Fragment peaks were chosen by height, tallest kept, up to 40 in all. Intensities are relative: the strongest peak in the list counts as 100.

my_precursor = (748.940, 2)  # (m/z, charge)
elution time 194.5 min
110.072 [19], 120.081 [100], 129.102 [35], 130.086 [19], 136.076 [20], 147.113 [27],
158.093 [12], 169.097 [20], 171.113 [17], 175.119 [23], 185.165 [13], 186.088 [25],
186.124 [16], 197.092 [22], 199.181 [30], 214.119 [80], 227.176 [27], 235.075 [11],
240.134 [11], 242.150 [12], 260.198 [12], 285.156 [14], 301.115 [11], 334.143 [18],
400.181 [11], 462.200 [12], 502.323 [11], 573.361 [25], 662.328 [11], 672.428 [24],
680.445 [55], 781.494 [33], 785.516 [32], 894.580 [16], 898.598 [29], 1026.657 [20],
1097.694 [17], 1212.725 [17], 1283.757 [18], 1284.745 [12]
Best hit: VNADAQLLVAELLK
Probability: 0.99
PTMs: none
Intensity explained: 60%
Cleavages seen: 11 of 13
From protein: Centromere protein X (CENPX, A0A674HP85)
Position in protein: 31-44
Measured neutral mass: 1495.865 Da
What each peak is: y1-H2O (129.102), y1-NH3 (130.086), y1 (147.113), int NA-CO (158.093), int VA (171.113), int NA (186.088), a2 (186.124), b2-NH3 (197.092), int LL-CO (199.181), b2 (214.119), int LL (227.176), int QL (242.150), y2 (260.198), b3 (285.156), int NAD (301.115), b4 (400.181), y4 (502.323), y5 (573.361), y6 (672.428), y7 (785.516), y8 (898.598), y9 (1026.657), y10 (1097.694), y11 (1212.725), y12 (1283.757)

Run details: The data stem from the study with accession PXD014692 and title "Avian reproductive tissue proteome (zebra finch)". The sample analysed here came from Taeniopygia guttata. The proteins underwent trypsin digestion. Setup: Q Exactive, HCD.